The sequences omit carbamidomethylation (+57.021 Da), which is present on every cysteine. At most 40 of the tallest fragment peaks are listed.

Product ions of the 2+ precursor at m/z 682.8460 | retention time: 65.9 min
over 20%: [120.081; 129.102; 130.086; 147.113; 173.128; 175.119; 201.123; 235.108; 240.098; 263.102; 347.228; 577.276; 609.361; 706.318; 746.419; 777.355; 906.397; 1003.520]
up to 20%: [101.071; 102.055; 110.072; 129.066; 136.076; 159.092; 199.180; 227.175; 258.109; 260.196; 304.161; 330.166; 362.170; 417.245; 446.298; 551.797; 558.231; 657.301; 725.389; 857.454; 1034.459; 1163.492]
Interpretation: DFVEQHYVSLK [99%]
Formula: C63H93N15O19 | Calculated mass: 1363.6772 Da | Matched intensity: 54% | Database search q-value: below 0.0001 | Protein: NADH dehydrogenase [ubiquinone] 1 alpha subcomplex subunit 2 (ndufa2, A0A8P4GIL4) | Protein positions: 36-46 | Organism: Dicentrarchus labrax | Neutral mass: 1363.677 Da | Residues whose order the peaks leave open: D1-F2, E4-Q5
Annotation:
| m/z | ion |
|---|---|
| 101.07 | imm. Q |
| 102.06 | imm. E |
| 110.07 | imm. H |
| 120.08 | imm. F |
| 129.10 | y1-H2O |
| 130.09 | y1-NH3 |
| 136.08 | imm. Y |
| 147.11 | y1 |
| 235.11 | a2 |
| 240.10 | internal EQ-H2O |
| 258.11 | internal EQ |
| 260.20 | y2 |
| 263.10 | b2 |
| 347.23 | y3 |
| 362.17 | b3 |
| 446.30 | y4 |
| 551.80 | y9++ |
| 558.23 | internal EQHY |
| 609.36 | y5 |
| 746.42 | y6 |
| 857.45 | y7-NH3 |
| 1003.52 | y8 |
Probably mixed in: SLEQEAECLER (2+), giving y1 175.12, b2 201.12, y2 304.16, b3 330.17, y3 417.25, y4 577.28, y5 706.32, y6 777.36, y7 906.40, y8 1034.46, y9 1163.49

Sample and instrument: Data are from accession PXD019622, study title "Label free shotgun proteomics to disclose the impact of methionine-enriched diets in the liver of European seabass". Sample origin: Dicentrarchus labrax. Recorded for this sample: material: liver; time: 85 days of feeding. Proteins were proteolysed with trypsin. Analysis was carried out on Q Exactive.